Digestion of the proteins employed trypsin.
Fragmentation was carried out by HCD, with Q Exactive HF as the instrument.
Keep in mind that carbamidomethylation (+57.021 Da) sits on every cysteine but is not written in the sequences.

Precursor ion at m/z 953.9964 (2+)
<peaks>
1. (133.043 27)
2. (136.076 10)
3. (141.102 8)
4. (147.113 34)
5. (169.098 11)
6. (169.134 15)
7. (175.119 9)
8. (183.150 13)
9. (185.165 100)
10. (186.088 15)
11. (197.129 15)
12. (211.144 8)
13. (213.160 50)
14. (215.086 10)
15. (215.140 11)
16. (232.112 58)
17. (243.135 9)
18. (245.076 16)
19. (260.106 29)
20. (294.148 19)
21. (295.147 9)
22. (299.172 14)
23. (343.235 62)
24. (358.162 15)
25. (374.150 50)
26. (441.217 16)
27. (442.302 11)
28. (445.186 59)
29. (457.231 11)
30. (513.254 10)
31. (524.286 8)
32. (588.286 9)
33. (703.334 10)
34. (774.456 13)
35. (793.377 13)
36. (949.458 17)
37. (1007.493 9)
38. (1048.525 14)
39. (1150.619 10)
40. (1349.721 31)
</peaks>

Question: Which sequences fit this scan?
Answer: {"CVNAIAQYNVGQFVPVK": 0.99}

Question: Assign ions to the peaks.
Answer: 147.113 is y1; 343.235 is y3; 442.302 is y4; 774.456 is y7; 1150.619 is y10; 1349.721 is y12; 260.106 is b2; 374.150 is b3; 445.186 is b4; 133.043 is a1; 232.112 is a2; 169.134 is int VP-CO; 186.088 is int NA; 197.129 is int VP; 299.172 is int NAI; 136.076 is Imm-Y

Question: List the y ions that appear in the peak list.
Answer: y1, y3, y4, y7, y10 and y12.

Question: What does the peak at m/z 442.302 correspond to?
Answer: That peak, m/z 442.302, is y4: the last 4 residues (VPVK), charge 1+.